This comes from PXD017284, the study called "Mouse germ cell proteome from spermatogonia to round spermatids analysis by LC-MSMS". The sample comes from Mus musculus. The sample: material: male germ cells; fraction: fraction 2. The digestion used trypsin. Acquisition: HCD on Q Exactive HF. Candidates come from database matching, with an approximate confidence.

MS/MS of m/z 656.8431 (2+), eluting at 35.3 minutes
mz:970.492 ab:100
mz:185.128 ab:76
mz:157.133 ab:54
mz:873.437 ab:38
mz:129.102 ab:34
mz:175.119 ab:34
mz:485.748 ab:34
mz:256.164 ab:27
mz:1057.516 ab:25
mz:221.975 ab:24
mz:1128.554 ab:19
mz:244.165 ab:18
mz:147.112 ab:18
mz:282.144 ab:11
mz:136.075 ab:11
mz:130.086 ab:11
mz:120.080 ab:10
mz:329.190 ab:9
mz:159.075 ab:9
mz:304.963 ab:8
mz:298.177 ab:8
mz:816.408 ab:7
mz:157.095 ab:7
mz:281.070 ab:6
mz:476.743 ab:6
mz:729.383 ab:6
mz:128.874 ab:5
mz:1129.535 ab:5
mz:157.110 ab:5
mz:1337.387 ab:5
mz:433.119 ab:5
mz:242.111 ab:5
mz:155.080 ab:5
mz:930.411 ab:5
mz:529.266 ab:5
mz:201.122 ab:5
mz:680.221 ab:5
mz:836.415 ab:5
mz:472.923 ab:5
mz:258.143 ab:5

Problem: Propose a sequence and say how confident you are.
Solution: ALASPGSSEALGPR
Certainty: near certain, 99%
Other possibilities: none

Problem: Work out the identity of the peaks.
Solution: 155.080 = int(PG), 157.133 = a2, 159.075 = int(AS), 175.119 = y1, 185.128 = b2, 242.111 = int(SPG), 256.164 = b3, 329.190 = y3, 476.743 = y10-H2O(2+), 485.748 = y10(2+), 529.266 = y11(2+), 729.383 = y7, 816.408 = y8, 873.437 = y9, 970.492 = y10, 1057.516 = y11, 1128.554 = y12

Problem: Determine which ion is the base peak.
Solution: Ion y10 is the peak at m/z 970.492: the last 10 residues (PGSSEALGPR), charge 1+.

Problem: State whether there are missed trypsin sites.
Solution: No.